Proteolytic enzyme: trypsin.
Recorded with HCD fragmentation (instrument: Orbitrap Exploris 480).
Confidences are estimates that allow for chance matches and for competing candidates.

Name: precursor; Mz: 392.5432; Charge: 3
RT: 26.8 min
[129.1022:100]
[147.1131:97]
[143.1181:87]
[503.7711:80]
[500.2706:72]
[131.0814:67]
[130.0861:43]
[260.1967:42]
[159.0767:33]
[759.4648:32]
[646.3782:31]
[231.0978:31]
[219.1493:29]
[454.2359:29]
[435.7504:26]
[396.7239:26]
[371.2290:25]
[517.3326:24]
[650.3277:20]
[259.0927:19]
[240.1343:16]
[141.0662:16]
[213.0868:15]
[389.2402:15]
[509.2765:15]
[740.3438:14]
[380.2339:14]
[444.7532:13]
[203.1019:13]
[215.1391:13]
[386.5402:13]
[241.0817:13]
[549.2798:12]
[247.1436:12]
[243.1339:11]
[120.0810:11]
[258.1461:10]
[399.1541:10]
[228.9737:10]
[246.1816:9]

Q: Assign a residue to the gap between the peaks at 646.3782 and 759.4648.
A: Gap of 113.0866 observed, consistent with residue mass 113.0841 for leucine or isoleucine (L/I).

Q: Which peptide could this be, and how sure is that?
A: GTEELEKELK (prob. 0.99)

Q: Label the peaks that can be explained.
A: y1-H2O+ = 129.1022; y1+ = 147.1131; y8-H2O++ = 500.2706; a2+ = 131.0814; y1-NH3+ = 130.0861; y2+ = 260.1967; b2+ = 159.0767; y6+ = 759.4648; y5+ = 646.3782; internal TE = 231.0978; y7-H2O++ = 435.7504; y3-H2O+ = 371.2290; y4+ = 517.3326; internal EE = 259.0927; internal EK-H2O = 240.1343; b2-H2O+ = 141.0662; internal TE-H2O = 213.0868; y3+ = 389.2402; y8++ = 509.2765; y6++ = 380.2339; y7++ = 444.7532; internal TE-CO = 203.1019; internal EL-CO = 215.1391; prec-H2O+++ = 386.5402; internal EE-H2O = 241.0817; internal EL = 243.1339; internal EK = 258.1461; b4-H2O+ = 399.1541

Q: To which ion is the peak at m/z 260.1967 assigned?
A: Peak m/z 260.1967 -> y2+: the last 2 residues (LK), charge 1+.

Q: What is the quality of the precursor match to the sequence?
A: m/z (calc) = 392.5433; error = -0.3 ppm.